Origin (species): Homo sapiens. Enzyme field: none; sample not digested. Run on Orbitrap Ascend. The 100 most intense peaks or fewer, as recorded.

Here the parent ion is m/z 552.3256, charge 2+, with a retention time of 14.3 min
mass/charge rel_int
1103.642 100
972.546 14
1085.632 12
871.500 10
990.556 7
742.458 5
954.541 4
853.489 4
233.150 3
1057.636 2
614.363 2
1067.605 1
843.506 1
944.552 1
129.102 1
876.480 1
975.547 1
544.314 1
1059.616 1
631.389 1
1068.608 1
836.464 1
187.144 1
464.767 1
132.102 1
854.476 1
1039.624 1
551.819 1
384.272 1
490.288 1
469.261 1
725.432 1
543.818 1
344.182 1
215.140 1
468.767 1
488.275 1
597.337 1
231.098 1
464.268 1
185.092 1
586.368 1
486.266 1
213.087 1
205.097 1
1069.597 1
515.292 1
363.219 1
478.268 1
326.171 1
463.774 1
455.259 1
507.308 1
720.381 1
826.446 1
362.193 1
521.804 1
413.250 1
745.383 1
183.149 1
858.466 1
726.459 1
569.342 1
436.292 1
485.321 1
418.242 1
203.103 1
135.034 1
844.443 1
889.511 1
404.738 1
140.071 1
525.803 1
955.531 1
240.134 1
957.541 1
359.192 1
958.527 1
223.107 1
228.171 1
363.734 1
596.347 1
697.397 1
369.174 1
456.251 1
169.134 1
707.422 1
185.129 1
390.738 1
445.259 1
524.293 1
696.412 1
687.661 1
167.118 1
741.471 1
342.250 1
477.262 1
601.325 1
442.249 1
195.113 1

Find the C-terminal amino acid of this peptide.
Leucine or isoleucine, written L/I.

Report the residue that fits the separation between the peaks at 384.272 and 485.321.
Between the peaks lies a gap of 101.049, matching threonine (T), for which the residue mass is 101.048.

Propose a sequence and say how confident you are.
KVRTEKETI
Probability: 0.90
Runners-up: SKERIKETL (prob. 0.05)
More than one sequence is compatible with the scan.

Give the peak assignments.
y1 (132.102) | y2 (233.150) | y3 (362.193) | y4 (490.288) | y6 (720.381) | y7 (876.480) | y8 (975.547) | y8++ (488.275) | b2 (228.171) | b3 (384.272) | b4 (485.321) | b5 (614.363) | b6 (742.458) | b7 (871.500) | b8 (972.546) | y2-H2O (215.140) | y3-H2O (344.182) | y5-H2O (601.325) | y7-H2O (858.466) | y8-H2O (957.541) | y8-NH3 (958.527) | b5-H2O (596.347) | b5-NH3 (597.337) | b6-NH3 (725.432) | b6-NH3++ (363.219) | b7-H2O (853.489) | b7-NH3 (854.476) | b8-H2O (954.541) | b8-NH3++ (478.268) | a5 (586.368) | a7 (843.506) | a8 (944.552) | precursor-NH3++ (543.818) | precursor (1103.642) | internal-TEK (359.192) | internal-VRTE (486.266) | internal-RTEK (515.292)

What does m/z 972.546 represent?
That's b8 at m/z 972.546, in other words the first 8 residues (KVRTEKET), charge 1+.

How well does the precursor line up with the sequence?
Calculated m/z: 552.3246; error: +1.8 ppm.